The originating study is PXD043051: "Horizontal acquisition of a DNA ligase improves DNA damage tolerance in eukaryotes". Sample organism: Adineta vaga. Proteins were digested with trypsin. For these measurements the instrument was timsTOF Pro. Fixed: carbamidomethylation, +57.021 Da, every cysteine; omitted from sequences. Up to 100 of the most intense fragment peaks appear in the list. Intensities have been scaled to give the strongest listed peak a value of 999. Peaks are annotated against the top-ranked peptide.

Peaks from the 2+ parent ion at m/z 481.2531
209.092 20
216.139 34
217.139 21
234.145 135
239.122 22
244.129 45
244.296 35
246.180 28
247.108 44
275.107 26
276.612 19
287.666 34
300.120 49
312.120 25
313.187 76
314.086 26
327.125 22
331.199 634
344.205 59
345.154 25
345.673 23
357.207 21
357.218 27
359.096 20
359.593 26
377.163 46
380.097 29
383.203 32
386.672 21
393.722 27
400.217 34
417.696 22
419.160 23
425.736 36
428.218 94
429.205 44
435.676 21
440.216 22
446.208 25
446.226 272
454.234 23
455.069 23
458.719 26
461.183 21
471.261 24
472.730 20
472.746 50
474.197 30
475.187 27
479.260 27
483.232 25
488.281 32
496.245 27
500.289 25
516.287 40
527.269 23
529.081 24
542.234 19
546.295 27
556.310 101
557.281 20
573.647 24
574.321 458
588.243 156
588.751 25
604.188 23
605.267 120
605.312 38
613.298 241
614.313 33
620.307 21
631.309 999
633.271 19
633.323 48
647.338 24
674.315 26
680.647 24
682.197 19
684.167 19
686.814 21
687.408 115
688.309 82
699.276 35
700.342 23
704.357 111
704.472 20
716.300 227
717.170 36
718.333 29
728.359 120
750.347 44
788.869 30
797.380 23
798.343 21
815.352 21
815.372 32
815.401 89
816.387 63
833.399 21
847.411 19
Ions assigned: y2 +SK at 234.145, y3 +P at 331.199, y4 +D at 446.226, y5 +K at 574.321, y5++ at 287.666, y6 +L at 687.408, y6++ at 344.205, y7++ +Y at 425.736, b2 +[Glu->pyro-Glu]-EY at 275.107, b4 +LK at 516.287, b5 +D at 631.309, b6 +P at 728.359, b7 +S at 815.401, y3-H2O at 313.187, y4-H2O at 428.218, y4-NH3 at 429.205, y5-H2O at 556.310, b5-H2O at 613.298, b7-H2O at 797.380, a2 at 247.108, precursor-NH3++ at 472.746, internal-KD at 244.129, internal-DPS at 300.120
Proposed peptide: [Glu->pyro-Glu]-EYLKDPSK
Reliability: 0.90
Modifications: cyclisation to pyroglutamate on the N-terminus
Residues whose order the peaks leave open: none